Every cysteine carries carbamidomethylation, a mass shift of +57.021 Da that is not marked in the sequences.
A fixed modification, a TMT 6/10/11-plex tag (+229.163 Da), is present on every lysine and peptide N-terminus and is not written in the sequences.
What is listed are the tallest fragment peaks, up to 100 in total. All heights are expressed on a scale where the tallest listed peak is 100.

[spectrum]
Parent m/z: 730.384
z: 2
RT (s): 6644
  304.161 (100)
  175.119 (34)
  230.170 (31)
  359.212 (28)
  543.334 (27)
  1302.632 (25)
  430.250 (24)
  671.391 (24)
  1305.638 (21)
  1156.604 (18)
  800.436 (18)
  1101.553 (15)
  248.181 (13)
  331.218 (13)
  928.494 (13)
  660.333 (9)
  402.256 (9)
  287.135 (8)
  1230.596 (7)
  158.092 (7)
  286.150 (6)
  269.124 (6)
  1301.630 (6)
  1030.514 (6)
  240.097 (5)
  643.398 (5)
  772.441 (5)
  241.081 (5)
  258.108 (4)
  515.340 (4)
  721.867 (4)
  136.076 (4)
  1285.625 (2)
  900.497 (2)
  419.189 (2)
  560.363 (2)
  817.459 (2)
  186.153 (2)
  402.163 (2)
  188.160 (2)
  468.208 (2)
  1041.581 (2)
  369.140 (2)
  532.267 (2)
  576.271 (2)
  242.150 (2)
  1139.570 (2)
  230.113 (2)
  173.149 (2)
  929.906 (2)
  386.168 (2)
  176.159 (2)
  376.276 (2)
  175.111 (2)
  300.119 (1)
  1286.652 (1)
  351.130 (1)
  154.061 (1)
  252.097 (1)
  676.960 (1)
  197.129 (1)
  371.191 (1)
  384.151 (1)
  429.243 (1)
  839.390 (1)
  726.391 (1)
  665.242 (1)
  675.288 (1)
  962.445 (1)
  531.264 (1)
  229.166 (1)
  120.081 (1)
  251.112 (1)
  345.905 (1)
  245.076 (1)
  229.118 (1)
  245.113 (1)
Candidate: EALQEQLDER
Confidence: very high, 99%
Modifications: only the fixed ones
Monoisotopic mass: 1458.7517 Da
Share of listed intensity explained: 76%
Protein's organism: Homo sapiens
Residues the ladder does not order: none
Peak labels:
  175.119 y1 +R
  304.161 y2 +E
  419.189 y3 +D
  532.267 y4 +L
  660.333 y5 +Q
  1030.514 y8 +LQE
  1101.553 y9 +A
  359.212 b1 +E
  430.250 b2 +A
  543.334 b3 +L
  671.391 b4 +Q
  800.436 b5 +E
  928.494 b6 +Q
  1041.581 b7 +L
  1156.604 b8 +D
  158.092 y1-NH3
  286.150 y2-H2O
  287.135 y2-NH3
  402.163 y3-NH3
  1139.570 b8-NH3
  331.218 a1
  402.256 a2
  515.340 a3
  643.398 a4
  772.441 a5
  900.497 a6
  721.867 p-NH3^2+
  229.118 internal LD
  230.113 internal QE-CO
  240.097 internal QE-H2O
  242.150 internal LQ
  245.076 internal DE
  258.108 internal QE
  371.191 internal LQE
  386.168 internal QEQ
  230.170 intact tag

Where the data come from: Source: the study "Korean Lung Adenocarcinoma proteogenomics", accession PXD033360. Sample species: Homo sapiens. Conditions of this sample: material: lung tissue; clinical group: never-smoker lung adenocarcinoma without EGFR or ALK alteration; extract: tryptic peptides, high-pH reversed-phase fraction, global proteome; fraction: 2. enzyme=trypsin. Run on Q Exactive, fragmented with HCD.